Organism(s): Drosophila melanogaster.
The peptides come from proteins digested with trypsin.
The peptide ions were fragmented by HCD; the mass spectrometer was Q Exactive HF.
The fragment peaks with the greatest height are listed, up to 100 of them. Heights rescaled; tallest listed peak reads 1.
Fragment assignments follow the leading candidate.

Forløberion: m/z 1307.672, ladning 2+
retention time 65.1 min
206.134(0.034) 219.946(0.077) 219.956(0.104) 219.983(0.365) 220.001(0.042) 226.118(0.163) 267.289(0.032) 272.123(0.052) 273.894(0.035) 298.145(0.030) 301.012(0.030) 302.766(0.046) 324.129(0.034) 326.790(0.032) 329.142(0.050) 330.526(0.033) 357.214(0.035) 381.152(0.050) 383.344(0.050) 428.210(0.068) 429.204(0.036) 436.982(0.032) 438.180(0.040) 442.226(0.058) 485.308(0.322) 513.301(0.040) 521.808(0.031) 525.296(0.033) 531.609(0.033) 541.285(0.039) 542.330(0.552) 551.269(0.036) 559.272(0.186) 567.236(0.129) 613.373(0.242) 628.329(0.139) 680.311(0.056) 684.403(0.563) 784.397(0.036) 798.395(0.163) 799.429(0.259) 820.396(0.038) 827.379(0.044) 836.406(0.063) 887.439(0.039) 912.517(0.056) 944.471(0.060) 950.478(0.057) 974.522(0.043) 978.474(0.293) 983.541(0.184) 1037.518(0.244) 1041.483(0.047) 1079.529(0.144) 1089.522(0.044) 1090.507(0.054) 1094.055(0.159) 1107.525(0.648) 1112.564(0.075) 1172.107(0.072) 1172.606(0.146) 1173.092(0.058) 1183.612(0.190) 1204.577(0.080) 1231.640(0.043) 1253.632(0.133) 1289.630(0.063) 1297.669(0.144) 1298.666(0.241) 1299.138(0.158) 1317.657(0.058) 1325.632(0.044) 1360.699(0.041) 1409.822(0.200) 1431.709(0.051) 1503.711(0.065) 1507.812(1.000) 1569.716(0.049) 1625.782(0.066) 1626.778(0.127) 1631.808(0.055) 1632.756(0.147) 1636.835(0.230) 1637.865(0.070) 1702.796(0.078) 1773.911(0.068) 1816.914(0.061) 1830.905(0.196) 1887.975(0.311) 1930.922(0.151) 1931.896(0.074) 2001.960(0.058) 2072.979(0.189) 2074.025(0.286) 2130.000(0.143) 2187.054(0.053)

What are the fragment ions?
226.118	internal-PQ
272.123	b3
324.129	internal-GHE
329.142	b4
381.152	internal-GGHE
428.210	b5
485.308	y4
525.296	y5-NH3
542.330	y5
613.373	y6
684.403	y7
784.397	b8
799.429	y8
912.517	y9
944.471	y19^2
950.478	a10
978.474	b10
983.541	y10
1037.518	y20^2
1079.529	a11
1089.522	b11-H2O
1094.055	y21^2
1107.525	b11
1172.107	y23^2
1172.606	y23^2 isotope
1183.612	y12
1204.577	b12
1297.669	y13
1298.666	precursor-H2O^2
1299.138	precursor-NH3^2
1317.657	b13
1431.709	b14
1507.812	y15
1631.808	b16
1636.835	y16
1702.796	b17
1773.911	y17
1830.905	y18
1887.975	y19
1930.922	b19
2001.960	b20
2072.979	b21
2074.025	y20
2130.000	b22

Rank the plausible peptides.
1. GVDGVLWGGHEPLNAEALDAAGPQLK [99%]

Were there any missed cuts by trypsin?
No site was missed.

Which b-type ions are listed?
b3, b4, b5, b8, b10, b11, b12, b13, b14, b16, b17, b19, b20, b21 and b22.